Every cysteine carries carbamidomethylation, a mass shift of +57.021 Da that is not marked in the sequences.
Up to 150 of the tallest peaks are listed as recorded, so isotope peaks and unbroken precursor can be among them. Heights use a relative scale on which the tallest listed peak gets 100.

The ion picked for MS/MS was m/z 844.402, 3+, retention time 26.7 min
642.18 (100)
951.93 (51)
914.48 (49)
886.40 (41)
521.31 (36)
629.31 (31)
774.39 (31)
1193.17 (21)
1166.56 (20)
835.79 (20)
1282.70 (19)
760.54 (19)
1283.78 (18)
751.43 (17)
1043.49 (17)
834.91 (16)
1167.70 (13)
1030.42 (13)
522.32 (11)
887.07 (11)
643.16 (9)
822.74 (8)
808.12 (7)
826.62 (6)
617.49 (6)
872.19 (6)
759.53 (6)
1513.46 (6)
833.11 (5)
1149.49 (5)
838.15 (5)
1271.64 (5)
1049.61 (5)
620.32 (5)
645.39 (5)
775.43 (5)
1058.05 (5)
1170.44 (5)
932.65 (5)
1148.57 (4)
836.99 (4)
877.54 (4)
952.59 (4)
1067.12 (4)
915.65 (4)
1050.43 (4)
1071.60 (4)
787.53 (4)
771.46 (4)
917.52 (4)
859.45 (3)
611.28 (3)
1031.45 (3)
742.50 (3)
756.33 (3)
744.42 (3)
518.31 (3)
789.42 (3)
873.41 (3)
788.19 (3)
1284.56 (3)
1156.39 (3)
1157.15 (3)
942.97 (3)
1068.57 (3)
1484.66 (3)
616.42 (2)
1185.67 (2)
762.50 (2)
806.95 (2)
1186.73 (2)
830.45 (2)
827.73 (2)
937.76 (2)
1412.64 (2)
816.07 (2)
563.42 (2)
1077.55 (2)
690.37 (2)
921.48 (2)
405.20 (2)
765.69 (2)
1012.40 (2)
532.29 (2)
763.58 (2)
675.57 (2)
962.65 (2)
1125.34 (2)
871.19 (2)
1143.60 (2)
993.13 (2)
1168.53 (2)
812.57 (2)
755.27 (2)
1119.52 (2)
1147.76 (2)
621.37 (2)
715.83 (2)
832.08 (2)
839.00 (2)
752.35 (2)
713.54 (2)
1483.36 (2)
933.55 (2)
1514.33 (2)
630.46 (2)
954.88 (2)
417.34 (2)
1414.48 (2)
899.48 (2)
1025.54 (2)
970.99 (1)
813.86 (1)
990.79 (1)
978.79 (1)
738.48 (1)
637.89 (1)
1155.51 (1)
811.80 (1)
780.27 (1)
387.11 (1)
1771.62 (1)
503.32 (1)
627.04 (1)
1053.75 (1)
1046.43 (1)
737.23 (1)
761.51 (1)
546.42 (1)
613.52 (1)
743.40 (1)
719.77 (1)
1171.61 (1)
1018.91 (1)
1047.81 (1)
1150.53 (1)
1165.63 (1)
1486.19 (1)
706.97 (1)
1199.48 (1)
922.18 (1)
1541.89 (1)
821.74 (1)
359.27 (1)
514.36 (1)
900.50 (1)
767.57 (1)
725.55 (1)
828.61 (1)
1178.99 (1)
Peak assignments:
b18(2+) 951.93
b17(2+) 886.40
y6 629.31
b23(2+) 1193.17
y7 760.54
y14(2+) 751.43
b10 1030.42
y15(2+) 808.12
y16(2+) 872.19
y20(2+) 1058.05
b9 917.52
y8 859.45
y6-18 611.28
b10 M+1 1031.45
b5 518.31
b8 789.42
b14 1412.64
y6 M+1 630.46
y7 M+1 761.51
Call: TTDVTGDVQLPEGVEMVMPGDNVK (0.90)
Modifications: none; Theoretical neutral mass: 2530.1931 Da; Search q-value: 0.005; Precursor neutral mass: 2530.184 Da; Order taken from the database: T1-V4, G6-V8, P11-V14, E15-M16, P19-V23

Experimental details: Digest: trypsin. Spectra from LTQ Orbitrap, fragmentation method CID. Fragment masses are of low resolution, good to about 0.5 m/z.